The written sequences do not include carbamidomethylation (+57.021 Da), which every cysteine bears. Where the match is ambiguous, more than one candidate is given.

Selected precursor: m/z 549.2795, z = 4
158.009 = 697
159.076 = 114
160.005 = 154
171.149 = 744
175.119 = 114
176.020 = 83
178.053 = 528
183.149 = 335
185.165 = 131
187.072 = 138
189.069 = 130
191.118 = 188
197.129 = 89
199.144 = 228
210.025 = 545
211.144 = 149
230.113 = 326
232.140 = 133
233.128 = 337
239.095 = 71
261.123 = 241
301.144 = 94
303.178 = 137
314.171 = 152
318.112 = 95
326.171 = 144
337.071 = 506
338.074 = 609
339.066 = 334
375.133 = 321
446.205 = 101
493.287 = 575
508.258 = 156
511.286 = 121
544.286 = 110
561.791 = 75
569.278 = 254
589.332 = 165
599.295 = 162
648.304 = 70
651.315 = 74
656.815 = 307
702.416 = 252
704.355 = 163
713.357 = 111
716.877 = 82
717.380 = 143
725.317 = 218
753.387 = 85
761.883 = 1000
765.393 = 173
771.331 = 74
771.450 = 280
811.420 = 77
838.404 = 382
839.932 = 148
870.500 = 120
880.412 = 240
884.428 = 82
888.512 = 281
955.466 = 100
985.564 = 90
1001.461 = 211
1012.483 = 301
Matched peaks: y1 (175.12), y2 (303.18), y4 (569.28), y6 (771.33), y7 (884.43), y8 (955.47), y9 (1012.48), y11^2 (599.30), y12^2 (656.82), y13^2 (713.36), y14^2 (761.88), y14^3 (508.26), y15^2 (811.42), y16^2 (839.93), b2 (199.14), b3 (314.17), y10-18^2 (561.79), y12-17^2 (648.30), y13-18^2 (704.36), a2 (171.15), internal-DAM (318.11), internal-PID (326.17), internal-DAMG (375.13), internal-PIDGK (511.29)
Top hit: VVDAMGVPIDGKGALSDHEQR 99%
Mods: none
Residues the ladder does not order: A4-M5, G11-K12, S16-D17, H18-E19

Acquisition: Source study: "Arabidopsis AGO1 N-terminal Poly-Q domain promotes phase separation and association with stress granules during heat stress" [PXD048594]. The sample analysed here came from Arabidopsis thaliana. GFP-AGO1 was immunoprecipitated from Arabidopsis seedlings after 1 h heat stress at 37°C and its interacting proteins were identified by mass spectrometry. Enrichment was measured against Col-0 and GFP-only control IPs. Recorded for this sample: material: seedlings, GFP immunoprecipitate. Peptides were produced with trypsin as the protease. The instrument was Q Exactive Plus.